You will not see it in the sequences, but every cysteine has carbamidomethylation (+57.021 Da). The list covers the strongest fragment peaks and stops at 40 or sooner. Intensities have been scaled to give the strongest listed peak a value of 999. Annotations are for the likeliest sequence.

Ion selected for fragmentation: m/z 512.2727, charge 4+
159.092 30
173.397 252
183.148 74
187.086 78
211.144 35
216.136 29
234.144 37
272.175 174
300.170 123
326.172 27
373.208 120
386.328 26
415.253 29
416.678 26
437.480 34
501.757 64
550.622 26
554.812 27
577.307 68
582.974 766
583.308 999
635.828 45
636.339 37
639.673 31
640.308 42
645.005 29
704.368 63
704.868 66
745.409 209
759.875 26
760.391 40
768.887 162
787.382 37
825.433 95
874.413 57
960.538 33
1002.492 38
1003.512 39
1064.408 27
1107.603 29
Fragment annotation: 234.144 -> y2 | 745.409 -> y7 | 373.208 -> y7(2+) | 960.538 -> y9 | 1107.603 -> y10 | 704.368 -> y12(2+) | 768.887 -> y13(2+) | 825.433 -> y14(2+) | 550.622 -> y14(3+) | 582.974 -> y15(3+) | 437.480 -> y15(4+) | 645.005 -> y16(3+) | 300.170 -> b2 | 216.136 -> y2-18 | 759.875 -> y13-18(2+) | 272.175 -> a2 | 183.148 -> PI-28 internal | 211.144 -> PI internal | 326.172 -> PQ[Deamidated]V internal | 640.308 -> PIEHY internal | 787.382 -> PIEHYF internal | 159.092 -> imm(W) | 583.308 -> y15(3+)+i | 704.868 -> y12(2+)+i
Suggested sequence: LWPIEHYFSKPQ[Deamidated]VSVSK 90%
Formula: C98H144N22O26 | Monoisotopic mass: 2045.0622 Da | Share of listed intensity explained: 79% | Cleavages seen: 9 of 16 | From protein: Uncharacterized protein (FEAC_14840, A0A0D8FWP8) | Residues: 109-125 | Species: Ferrimicrobium acidiphilum | Measured neutral mass: 2045.062 Da

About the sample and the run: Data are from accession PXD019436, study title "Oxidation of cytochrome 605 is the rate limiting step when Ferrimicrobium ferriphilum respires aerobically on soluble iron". The material is from Ferrimicrobium acidiphilum DSM 19497. Recorded for this sample: run type: fraction series; strain: DSM 19497; material: cells; fraction: basic reverse phase fraction 04. Proteins were subjected to digestion with trypsin. The spectra come from Orbitrap Fusion, and fragmentation was by HCD.